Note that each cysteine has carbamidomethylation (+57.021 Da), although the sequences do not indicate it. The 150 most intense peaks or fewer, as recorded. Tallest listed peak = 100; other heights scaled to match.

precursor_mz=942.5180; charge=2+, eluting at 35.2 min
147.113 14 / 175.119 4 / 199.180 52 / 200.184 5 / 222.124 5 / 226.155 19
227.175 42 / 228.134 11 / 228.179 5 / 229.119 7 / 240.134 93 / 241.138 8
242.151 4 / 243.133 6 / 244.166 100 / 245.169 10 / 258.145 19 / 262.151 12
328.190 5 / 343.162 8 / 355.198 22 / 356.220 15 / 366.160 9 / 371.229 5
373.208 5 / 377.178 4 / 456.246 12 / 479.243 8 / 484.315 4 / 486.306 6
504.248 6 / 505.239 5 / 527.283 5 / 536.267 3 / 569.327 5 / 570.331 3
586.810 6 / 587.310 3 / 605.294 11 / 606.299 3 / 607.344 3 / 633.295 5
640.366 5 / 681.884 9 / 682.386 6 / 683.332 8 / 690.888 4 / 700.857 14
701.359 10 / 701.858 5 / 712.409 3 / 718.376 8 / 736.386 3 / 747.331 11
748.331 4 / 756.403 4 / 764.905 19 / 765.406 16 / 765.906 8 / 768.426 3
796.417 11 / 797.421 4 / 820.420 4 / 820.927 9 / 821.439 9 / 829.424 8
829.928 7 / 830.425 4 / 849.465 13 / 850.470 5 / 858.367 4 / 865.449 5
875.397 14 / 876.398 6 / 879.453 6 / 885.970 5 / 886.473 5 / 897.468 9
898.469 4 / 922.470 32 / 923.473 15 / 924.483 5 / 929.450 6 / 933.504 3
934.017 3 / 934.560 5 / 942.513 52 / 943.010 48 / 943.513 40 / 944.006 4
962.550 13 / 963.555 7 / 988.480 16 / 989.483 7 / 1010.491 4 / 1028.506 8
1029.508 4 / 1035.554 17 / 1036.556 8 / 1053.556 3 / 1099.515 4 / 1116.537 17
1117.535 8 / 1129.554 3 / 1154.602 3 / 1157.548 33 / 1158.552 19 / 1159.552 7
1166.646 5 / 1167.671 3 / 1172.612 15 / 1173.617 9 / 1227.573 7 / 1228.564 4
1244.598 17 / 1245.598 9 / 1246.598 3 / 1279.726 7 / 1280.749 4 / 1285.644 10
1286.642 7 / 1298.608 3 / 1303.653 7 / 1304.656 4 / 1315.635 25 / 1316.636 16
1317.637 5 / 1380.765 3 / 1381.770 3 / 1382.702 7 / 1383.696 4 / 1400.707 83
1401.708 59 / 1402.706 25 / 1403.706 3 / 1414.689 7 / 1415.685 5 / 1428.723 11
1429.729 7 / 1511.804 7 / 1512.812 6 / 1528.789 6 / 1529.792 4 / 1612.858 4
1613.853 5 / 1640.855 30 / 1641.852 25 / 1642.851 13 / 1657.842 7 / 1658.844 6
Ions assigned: 147.113 y1, 199.180 a2, 200.184 a2 13C, 226.155 y2-H2O, 227.175 b2, 228.179 b2 13C, 240.134 EK-H2O internal, 241.138 EK-H2O internal 13C, 243.133 IE internal, 244.166 y2, 245.169 y2 13C, 258.145 EK internal, 355.198 y3-H2O, 356.220 b3, 366.160 PMH internal, 371.229 IEK internal, 373.208 y3, 479.243 PMHI internal, 484.315 b4, 504.248 y4, 536.267 PMHIG internal, 586.810 y10++, 587.310 y10++ 13C, 605.294 y5, 606.299 y5 13C, 640.366 b11++, 681.884 b12-H2O++, 682.386 b12-H2O++ 13C, 683.332 PMHIGF internal, 690.888 b12++, 700.857 y12++, 701.359 y12++ 13C, 701.858 y12++ 13C2, 712.409 b6, 718.376 y6, 756.403 b13++, 764.905 y13++, 765.406 y13++ 13C, 765.906 y13++ 13C2, 820.420 y14-H2O++, 820.927 b14++, 829.424 y14++, 829.928 y14++ 13C, 830.425 y14++ 13C2, 849.465 b7, 850.470 b7 13C, 865.449 y7, 885.970 y15++, 886.473 y15++ 13C, 922.470 y8, 923.473 y8 13C, 924.483 y8 13C2, 933.504 p-H2O++, 934.560 a8, 942.513 p++, 943.010 p++ 13C, 943.513 p++ 13C2, 962.550 b8, 963.555 b8 13C, 1035.554 y9, 1036.556 y9 13C, 1154.602 y10-H2O, 1166.646 b10, 1172.612 y10, 1173.617 y10 13C, 1279.726 b11, 1285.644 y11-H2O, 1286.642 y11-H2O 13C, 1303.653 y11, 1304.656 y11 13C, 1380.765 b12, 1381.770 b12 13C, 1382.702 y12-H2O, 1383.696 y12-H2O 13C, 1400.707 y12, 1401.708 y12 13C, 1402.706 y12 13C2, 1403.706 y12 13C3, 1511.804 b13, 1512.812 b13 13C, 1528.789 y13, 1529.792 y13 13C, 1612.858 a14, 1613.853 a14 13C, 1640.855 b14, 1641.852 b14 13C, 1642.851 b14 13C2, 1657.842 y14, 1658.844 y14 13C
Best candidate: IIEKPMHIGFLTMEPK
ID confidence: high
Competing matches: none
Modified residues: none | Monoisotopic mass: 1883.0049 Da | Backbone bonds with an ion: 15 of 15 | Neutral mass: 1883.021 Da

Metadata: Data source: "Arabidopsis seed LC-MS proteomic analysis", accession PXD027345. The sample analysed here came from Arabidopsis thaliana. Conditions of this sample: strain: Columbia-0; material: germinating seeds; genotype: wild type; extract: total protein, chloroform/methanol precipitation, tryptic digest. Protein cleavage by trypsin. Tandem mass spectra were obtained on Q Exactive HF by means of HCD fragmentation.